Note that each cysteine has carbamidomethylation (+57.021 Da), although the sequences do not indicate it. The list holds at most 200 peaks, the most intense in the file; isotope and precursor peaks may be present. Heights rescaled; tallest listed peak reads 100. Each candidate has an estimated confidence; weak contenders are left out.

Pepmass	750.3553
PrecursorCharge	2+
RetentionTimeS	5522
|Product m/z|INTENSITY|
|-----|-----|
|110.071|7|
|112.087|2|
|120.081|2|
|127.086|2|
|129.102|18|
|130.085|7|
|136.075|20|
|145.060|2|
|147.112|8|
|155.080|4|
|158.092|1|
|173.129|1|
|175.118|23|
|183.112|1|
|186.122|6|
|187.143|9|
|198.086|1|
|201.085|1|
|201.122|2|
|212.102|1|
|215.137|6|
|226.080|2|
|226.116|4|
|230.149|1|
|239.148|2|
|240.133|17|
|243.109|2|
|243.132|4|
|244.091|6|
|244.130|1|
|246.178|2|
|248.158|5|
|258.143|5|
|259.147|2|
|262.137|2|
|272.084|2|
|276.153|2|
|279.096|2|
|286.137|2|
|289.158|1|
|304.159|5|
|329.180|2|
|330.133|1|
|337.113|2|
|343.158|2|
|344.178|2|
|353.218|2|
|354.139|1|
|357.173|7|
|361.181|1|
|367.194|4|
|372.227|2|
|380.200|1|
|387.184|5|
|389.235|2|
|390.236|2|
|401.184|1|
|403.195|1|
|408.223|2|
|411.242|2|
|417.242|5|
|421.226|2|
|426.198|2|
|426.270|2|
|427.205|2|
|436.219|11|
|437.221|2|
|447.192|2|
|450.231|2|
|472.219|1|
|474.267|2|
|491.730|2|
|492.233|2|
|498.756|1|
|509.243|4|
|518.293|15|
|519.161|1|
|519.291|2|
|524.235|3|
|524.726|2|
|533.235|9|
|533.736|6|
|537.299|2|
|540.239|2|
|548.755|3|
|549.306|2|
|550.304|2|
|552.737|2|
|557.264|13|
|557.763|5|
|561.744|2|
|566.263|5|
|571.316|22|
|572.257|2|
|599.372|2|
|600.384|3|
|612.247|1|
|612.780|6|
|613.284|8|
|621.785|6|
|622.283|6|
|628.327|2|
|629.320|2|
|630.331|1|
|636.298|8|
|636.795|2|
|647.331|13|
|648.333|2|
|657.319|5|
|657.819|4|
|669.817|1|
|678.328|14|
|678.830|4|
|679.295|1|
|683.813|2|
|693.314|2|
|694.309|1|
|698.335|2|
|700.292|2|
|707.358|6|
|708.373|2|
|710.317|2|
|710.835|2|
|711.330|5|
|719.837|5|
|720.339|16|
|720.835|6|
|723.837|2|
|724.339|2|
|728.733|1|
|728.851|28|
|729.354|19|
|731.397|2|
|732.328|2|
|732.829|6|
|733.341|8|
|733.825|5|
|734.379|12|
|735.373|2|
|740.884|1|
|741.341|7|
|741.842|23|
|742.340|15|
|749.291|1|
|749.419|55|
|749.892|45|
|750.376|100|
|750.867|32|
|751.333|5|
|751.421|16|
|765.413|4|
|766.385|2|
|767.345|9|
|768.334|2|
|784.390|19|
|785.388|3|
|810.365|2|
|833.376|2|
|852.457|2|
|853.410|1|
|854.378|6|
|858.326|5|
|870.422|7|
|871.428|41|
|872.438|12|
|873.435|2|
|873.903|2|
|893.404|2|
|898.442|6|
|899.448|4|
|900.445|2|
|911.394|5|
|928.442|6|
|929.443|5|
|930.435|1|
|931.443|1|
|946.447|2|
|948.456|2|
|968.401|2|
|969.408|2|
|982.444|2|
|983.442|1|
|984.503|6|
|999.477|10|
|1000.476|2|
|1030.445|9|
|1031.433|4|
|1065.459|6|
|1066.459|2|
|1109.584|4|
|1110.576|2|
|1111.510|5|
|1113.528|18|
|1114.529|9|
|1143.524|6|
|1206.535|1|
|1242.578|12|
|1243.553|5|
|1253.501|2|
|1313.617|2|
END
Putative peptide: (carb)-TLENQSHETLER [very strong, 99%]
Modified residues: carbamylation on the N-terminus | Elemental formula: C60H98N20O25 | Calculated mass: 1498.7012 Da | Intensity explained: 36% | Organism: Homo sapiens | Stretches of unproven order: none
Peak assignments:
mz,ion
175.12,y1
304.16,y2
417.24,y3
518.29,y4
647.33,y5
784.39,y6
871.43,y7
436.22,y7^2+
999.48,y8
1113.53,y9
557.26,y9^2+
1242.58,y10
621.79,y10^2+
678.33,y11^2+
145.06,b1
258.14,b2
387.18,b3
158.09,y1-NH3
629.32,y5-H2O
766.39,y6-H2O
853.41,y7-H2O
427.21,y7-H2O^2+
982.44,y8-NH3
491.73,y8-NH3^2+
548.76,y9-NH3^2+
612.78,y10-H2O^2+
669.82,y11-NH3^2+
240.13,b2-H2O
1065.46,b9-H2O
533.24,b9-H2O^2+
230.15,a2
741.34,precursor-H2O^2+
741.84,precursor-NH3^2+
187.14,internal-TL-CO
215.14,internal-TL
226.08,internal-EN-H2O
243.11,internal-NQ
243.13,internal-LE
244.09,internal-EN
344.18,internal-ETL
354.14,internal-SHE
357.17,internal-LEN
110.07,H immonium
112.09,R-NH3 immonium
259.15,b2 isotope
492.23,y8-NH3^2+ isotope
533.74,b9-H2O^2+ isotope
557.76,y9^2+ isotope
613.28,y10-H2O^2+ isotope
622.28,y10^2+ isotope
648.33,y5 isotope
678.83,y11^2+ isotope
742.34,precursor-NH3^2+ isotope
785.39,y6 isotope
872.44,y7 isotope
873.44,y7 2nd isotope
983.44,y8-NH3 isotope
1000.48,y8 isotope
1066.46,b9-H2O isotope
1114.53,y9 isotope

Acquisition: Organism of origin: Homo sapiens. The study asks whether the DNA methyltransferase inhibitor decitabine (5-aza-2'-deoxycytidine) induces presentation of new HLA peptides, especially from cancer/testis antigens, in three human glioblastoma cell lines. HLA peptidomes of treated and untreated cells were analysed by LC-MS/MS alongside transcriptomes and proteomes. The sample: material: glioblastoma cell line cells. The data were collected using HCD fragmentation.